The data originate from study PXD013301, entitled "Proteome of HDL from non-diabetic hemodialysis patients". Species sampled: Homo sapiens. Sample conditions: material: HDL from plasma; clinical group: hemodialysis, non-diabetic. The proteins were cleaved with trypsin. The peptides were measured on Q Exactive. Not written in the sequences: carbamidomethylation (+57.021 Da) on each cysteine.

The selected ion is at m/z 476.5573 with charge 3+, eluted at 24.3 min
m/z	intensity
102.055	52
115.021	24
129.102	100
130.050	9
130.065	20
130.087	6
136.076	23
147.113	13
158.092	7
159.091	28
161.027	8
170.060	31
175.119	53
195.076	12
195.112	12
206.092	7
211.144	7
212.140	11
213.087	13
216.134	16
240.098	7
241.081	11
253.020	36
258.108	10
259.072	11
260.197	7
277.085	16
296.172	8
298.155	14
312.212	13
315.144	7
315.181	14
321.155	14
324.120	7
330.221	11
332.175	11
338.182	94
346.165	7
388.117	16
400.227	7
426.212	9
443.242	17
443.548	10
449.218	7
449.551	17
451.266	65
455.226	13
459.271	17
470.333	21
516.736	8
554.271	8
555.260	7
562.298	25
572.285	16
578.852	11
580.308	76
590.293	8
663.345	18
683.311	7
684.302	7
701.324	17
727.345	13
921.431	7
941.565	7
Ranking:
1. KWQEEM[+15.9949]ELYR (99%)
Error: -3.5 ppm; Bonds covered: 8 of 9; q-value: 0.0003; Protein match: Apolipoprotein A-I (APOA1, P02647); Measured neutral mass: 1426.650 Da; Order not shown by the fragments: K1-W2
Ion assignments:
mz,ion
102.055,E immonium
136.076,Y immonium
158.092,b2^2
159.091,W immonium
175.119,y1
240.098,internal-QE-H2O
258.108,internal-QE
259.072,internal-EM[+15.9949]-H2O
277.085,internal-EM[+15.9949]
298.155,b2-NH3
315.144,internal-WQ
315.181,b2
321.155,y2-NH3
338.182,y2
426.212,b3-NH3
443.242,b3
451.266,y3
455.226,prec-CH4SO^3
554.271,b4-H2O
555.260,b4-NH3
562.298,y4-H2O
572.285,b4
580.308,y4
663.345,y5-CH4SO
683.311,b5-H2O
684.302,b5-NH3
701.324,b5
727.345,y5
921.431,y7-CH4SO